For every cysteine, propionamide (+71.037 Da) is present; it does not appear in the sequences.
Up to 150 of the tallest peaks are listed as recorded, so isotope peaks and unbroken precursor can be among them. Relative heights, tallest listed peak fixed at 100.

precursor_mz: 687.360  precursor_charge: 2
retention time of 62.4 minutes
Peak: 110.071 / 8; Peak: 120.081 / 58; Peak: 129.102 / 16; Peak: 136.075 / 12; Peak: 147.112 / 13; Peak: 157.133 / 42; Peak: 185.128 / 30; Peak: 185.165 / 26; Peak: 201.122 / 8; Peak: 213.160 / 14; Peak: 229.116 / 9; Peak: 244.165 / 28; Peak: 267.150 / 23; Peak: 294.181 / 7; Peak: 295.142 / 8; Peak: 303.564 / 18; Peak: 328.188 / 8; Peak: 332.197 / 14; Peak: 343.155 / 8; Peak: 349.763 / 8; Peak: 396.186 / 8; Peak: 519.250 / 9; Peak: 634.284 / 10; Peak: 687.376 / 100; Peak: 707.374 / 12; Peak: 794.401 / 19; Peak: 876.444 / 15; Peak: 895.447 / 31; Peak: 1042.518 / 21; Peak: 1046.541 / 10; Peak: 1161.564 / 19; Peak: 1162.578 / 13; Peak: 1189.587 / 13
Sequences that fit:
  AIFFTSGTTGFPK [99%]
Modified residues: none
Molecular formula: C66H96N14O18
Calculated mass: 1372.7027 Da
Matched intensity: 51%
Backbone bonds with an ion: 7 of 12
Source protein: Acyl-coenzyme A synthetase ACSM1, mitochondrial (ACSM1, Q9BEA2)
Residues: 222-234
Measured neutral mass: 1372.705 Da
Residues the ladder does not order: A1-I2, G7-F11
Ions assigned: 120.081: immonium F, 129.102: y1-18, 147.112: y1, 157.133: a2, 185.128: b2, 244.165: y2, 267.150: internal-FF-28, 295.142: internal-FF, 332.197: b3, 707.374: y7, 794.401: y8, 895.447: y9, 1042.518: y10, 1189.587: y11

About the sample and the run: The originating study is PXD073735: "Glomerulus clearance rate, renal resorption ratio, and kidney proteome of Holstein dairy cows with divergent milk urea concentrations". This sample is of Bos taurus origin. Sample conditions: strain: German Holstein; material: kidney cortex and medulla; medium: total mixed ration, 15% crude protein. The sample was digested using trypsin. Instrument for these spectra: Q Exactive HF.